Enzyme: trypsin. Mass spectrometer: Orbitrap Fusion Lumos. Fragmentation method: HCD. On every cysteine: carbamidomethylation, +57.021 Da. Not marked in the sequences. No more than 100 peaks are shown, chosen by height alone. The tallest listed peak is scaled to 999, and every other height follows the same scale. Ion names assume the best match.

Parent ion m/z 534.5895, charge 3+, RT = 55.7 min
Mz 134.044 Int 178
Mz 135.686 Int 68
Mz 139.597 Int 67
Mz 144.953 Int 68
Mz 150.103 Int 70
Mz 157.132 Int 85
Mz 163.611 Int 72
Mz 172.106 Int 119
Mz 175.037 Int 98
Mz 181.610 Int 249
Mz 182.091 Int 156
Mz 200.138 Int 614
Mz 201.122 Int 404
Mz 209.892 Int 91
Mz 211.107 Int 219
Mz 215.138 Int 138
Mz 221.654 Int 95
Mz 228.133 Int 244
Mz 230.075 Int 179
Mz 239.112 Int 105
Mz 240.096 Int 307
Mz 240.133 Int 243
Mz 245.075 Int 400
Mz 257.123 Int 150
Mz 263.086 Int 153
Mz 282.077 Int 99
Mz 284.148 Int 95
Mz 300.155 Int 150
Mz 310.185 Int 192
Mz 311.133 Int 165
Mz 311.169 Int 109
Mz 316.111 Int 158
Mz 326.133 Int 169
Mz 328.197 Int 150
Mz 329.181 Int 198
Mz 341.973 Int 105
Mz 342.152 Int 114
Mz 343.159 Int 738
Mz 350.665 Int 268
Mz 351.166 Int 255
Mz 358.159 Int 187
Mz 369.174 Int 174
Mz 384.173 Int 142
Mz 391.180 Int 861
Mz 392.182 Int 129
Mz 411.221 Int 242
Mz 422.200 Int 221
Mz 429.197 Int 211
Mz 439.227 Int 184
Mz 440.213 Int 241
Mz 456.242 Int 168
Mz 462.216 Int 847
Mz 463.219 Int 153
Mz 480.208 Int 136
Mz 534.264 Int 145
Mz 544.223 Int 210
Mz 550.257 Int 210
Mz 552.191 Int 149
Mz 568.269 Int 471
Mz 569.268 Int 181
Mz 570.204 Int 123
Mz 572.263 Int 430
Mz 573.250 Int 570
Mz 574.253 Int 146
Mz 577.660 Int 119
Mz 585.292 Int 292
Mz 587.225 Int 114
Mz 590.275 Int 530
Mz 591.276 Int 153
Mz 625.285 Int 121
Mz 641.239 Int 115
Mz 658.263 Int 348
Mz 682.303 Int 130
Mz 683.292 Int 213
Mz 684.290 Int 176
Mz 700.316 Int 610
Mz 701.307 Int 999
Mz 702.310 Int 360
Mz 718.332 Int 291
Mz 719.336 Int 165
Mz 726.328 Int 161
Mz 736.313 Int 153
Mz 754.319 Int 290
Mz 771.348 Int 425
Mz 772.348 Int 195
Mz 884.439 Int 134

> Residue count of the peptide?
The peptide is 14 residues long.

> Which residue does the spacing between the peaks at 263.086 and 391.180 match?
A residue mass of 128.095, that of lysine (K), matches the observed gap of 128.094.

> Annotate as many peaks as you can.
134.044 (y1 +D), 263.086 (y2 +E), 391.180 (y3 +K), 462.216 (y4 +A), 590.275 (y5 +Q), 718.332 (y6 +Q), 228.133 (b2 +LN), 343.159 (b3 +D), 456.242 (b4 +L), 700.316 (b6 +ED), 771.348 (b7 +A), 884.439 (b8 +L), 245.075 (y2-H2O), 572.263 (y5-H2O), 573.250 (y5-NH3), 701.307 (y6-NH3), 350.665 (y6-H2O++), 211.107 (b2-NH3), 326.133 (b3-NH3), 682.303 (b6-H2O), 754.319 (b7-NH3), 200.138 (a2), 230.075 (int ND), 257.123 (int QQ), 300.155 (int DAL), 311.169 (int AKE-H2O), 316.111 (int EDA), 328.197 (int QAK), 329.181 (int AKE), 358.159 (int DLE), 429.197 (int LEDA), 392.182 (y3 M+1), 463.219 (y4 M+1), 574.253 (y5-NH3 M+1), 591.276 (y5 M+1), 702.310 (y6-NH3 M+1), 719.336 (y6 M+1), 772.348 (b7 M+1)

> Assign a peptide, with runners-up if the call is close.
1. LNDLEDALQQAKED 99%

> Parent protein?
Keratin, type II cytoskeletal 1 (KRT1, P04264, Homo sapiens), residues 444 to 457.

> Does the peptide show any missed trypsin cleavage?
Missed sites: 1, after K12.

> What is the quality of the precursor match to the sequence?
The calculated value is m/z 534.5933, and the resulting error is -7.1 ppm.

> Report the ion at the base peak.
The ion at m/z 701.307 is y6-NH3, corresponding to the last 6 residues (QQAKED), charge 1+ after loss of ammonia.